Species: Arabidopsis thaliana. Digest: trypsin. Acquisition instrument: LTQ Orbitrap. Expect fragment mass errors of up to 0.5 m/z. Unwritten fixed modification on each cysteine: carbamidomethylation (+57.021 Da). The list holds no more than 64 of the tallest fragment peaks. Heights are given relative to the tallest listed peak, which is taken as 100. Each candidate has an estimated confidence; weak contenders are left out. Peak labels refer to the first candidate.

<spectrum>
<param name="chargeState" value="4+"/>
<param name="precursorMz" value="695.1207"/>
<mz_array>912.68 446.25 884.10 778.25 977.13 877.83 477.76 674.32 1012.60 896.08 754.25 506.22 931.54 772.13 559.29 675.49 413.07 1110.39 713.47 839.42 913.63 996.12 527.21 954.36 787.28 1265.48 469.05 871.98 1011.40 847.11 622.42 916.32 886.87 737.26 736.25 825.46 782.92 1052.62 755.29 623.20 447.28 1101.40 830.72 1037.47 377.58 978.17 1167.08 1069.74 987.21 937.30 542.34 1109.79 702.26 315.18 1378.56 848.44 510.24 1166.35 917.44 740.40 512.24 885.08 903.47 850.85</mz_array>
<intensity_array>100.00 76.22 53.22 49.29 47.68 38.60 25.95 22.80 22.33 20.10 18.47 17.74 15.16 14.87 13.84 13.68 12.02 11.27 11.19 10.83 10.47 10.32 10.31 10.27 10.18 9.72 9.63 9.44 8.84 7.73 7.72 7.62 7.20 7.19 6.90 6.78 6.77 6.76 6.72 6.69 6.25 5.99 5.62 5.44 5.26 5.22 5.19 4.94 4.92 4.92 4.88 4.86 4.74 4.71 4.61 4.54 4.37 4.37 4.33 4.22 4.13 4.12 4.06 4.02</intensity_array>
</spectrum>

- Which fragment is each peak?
  446.25 y_4
559.29 y_5 +L
674.32 y_6 +D
787.28 y_7 +I
916.32 y_8 +E
778.25 y_14++
884.10 y_16++ +PD
912.68 y_17++ +G
977.13 y_18++ +E
1012.60 y_19++ +A
1069.74 y_20++ +N
527.21 b_5
754.25 b_7 +LN
825.46 b_8 +A
954.36 b_9 +E
477.76 b_9++
1011.40 b_10 +G
506.22 b_10++
782.92 b_15++
839.42 b_16++ +I
896.08 b_17++ +L
931.54 b_18++ +A
996.12 b_19++ +E
1052.62 b_20++ +I
1110.39 b_21++ +D
903.47 y_17-H2O++
510.24 b_5-NH3
622.42 b_6-H2O
736.25 b_7-H2O
737.26 b_7-NH3
886.87 b_17-H2O++
447.28 y_4 isotope
755.29 b_7 isotope
917.44 y_8 isotope

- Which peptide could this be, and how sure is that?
  1. QVIDALNAEGPDIDIILAEIDLPMAK [0.99]

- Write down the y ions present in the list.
  y4, y5, y6, y7, y8, y14, y16, y17, y18, y19 and y20.